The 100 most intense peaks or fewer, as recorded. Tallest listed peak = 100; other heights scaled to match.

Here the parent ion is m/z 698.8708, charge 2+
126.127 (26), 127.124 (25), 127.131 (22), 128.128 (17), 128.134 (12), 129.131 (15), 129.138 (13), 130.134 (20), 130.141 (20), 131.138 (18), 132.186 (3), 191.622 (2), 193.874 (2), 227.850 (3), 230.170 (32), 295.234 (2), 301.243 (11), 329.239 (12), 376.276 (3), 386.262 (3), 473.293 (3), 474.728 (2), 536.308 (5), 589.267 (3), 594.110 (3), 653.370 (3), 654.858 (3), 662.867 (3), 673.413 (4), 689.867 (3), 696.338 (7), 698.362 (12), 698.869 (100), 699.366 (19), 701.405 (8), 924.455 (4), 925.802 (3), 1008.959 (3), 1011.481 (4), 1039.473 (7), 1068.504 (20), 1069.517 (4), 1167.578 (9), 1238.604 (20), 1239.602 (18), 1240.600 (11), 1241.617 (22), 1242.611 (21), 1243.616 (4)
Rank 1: [+229.1629]-VGSK[+100.0160]C[+57.0215]C[+57.0215]K[+229.1629] (90%)
PTMs: a TMT 6/10/11-plex tag on the N-terminus, succinylation on K4, carbamidomethylation on C5, carbamidomethylation on C6 and a TMT 6/10/11-plex tag on K7
Calculated monoisotopic mass: 1395.7256 Da
Mass error: +1.0 ppm
Explained intensity: 72%
Cleavages seen: 6 of 6
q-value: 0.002
Protein: Albumin (ALB, P02768)
Residues: 457-463
Species: Homo sapiens
Precursor neutral mass: 1395.727 Da
Stretches of unproven order: none
Fragment ions: 698.869 -> precursor++ | 230.170 -> tag ion | 126.127 -> tag reporter | 127.124 -> tag reporter | 127.131 -> tag reporter | 130.141 -> tag reporter | 1068.504 -> y6 | 130.134 -> tag reporter | 699.366 -> precursor++ iso1 | 131.138 -> tag reporter | 128.128 -> tag reporter | 129.131 -> tag reporter | 129.138 -> tag reporter | 128.134 -> tag reporter | 329.239 -> b1 | 301.243 -> a1 | 701.405 -> b4 | 696.338 -> y3 | 536.308 -> y2 | 1011.481 -> y5 | 924.455 -> y4 | 673.413 -> a4 | 376.276 -> y1 | 473.293 -> b3 | 386.262 -> b2 | 689.867 -> precursor-H2O++

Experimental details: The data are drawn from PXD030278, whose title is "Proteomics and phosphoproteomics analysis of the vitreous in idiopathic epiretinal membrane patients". The origin of the sample is Homo sapiens. Proteolytic enzyme: trypsin. Which instrument and fragmentation? Orbitrap Exploris 480 and HCD.